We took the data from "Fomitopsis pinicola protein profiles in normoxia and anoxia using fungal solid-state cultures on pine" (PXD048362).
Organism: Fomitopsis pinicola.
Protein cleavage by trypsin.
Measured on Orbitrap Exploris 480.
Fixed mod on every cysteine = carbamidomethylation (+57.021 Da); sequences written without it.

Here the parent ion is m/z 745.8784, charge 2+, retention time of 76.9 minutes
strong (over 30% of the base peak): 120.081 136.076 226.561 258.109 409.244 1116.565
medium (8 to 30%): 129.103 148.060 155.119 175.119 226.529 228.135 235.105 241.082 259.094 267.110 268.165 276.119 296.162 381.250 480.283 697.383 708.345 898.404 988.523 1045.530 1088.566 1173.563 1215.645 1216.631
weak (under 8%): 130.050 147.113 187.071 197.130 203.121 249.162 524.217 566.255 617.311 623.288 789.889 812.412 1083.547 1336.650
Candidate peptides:
* [Gln->pyro-Glu]-QAIIAIEHEGAVQE, confident, 99%
PTMs: cyclisation to pyroglutamate on the N-terminus
Monoisotopic mass: 1489.7413 Da
Precursor error: +0.7 ppm
Bonds covered: 9 of 13
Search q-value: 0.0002
Protein match: Ribosomal protein L19 (FOMPIDRAFT_1024798, S8F8X1)
Protein positions: 182-195
Interpreted peaks: y1 at 148.060, y2 at 276.119, y8 at 898.404, b3 at 296.162, b4 at 409.244, b5 at 480.283, b9 at 988.523, b10 at 1045.530, b11 at 1116.565, b12 at 1215.645, y1-H2O at 130.050, y2-H2O at 258.109, y2-NH3 at 259.094, a3 at 268.165, a4 at 381.250, GAV internal at 228.135